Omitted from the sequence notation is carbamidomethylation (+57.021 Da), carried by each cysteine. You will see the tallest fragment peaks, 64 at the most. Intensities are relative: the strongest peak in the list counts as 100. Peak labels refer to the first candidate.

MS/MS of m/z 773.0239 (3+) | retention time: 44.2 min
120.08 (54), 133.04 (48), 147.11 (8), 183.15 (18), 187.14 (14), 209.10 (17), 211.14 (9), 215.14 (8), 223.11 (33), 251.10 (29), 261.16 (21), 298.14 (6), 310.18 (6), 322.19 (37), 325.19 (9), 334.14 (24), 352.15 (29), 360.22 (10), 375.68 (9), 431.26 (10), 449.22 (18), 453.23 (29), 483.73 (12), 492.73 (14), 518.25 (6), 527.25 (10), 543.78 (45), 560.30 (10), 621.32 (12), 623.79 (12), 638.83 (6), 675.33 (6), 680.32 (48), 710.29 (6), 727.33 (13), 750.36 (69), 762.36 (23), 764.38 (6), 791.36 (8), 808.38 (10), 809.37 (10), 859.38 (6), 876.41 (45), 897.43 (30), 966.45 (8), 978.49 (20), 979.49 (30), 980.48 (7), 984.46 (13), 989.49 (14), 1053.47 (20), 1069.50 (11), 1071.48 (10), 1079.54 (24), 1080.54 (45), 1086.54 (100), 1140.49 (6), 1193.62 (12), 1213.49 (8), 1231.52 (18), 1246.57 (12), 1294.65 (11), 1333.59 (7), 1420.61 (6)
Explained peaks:
- y1, 147.11
- y2, 261.16
- y3, 360.22
- y4, 431.26
- y5, 560.30
- y6, 675.33
- y7, 762.36
- y8, 876.41
- y9, 989.49
- y10, 1086.54
- y10²⁺, 543.78
- y11, 1246.57
- y11²⁺, 623.79
- y12, 1333.59
- b2, 209.10
- b3, 322.19
- b4, 453.23
- b6, 621.32
- b7, 750.36
- b7²⁺, 375.68
- b8, 897.43
- b8²⁺, 449.22
- b9, 984.46
- b9²⁺, 492.73
- b10, 1071.48
- b11, 1231.52
- y8-NH3, 859.38
- y10-NH3, 1069.50
- b9-H2O, 966.45
- b9-H2O²⁺, 483.73
- b10-H2O, 1053.47
- b10-H2O²⁺, 527.25
- b11-H2O, 1213.49
- internal PL-CO, 183.15
- internal PL, 211.14
- internal PAE, 298.14
- immonium F, 120.08
- immonium C(cam), 133.04
Possible sequences: {"AHIMPAEFSSCPLNSDEAVNK": "99%"}
Elemental formula: C98H153N27O34S2; Theoretical neutral mass: 2316.0515 Da; Share of listed intensity explained: 66%; Backbone bonds with an ion: 18 of 20; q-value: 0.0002; Precursor neutral mass: 2316.050 Da; Order taken from the database: A1-H2, P5-A6

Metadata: The sample under study is from Mus musculus. The protein sample was treated with trypsin for digestion.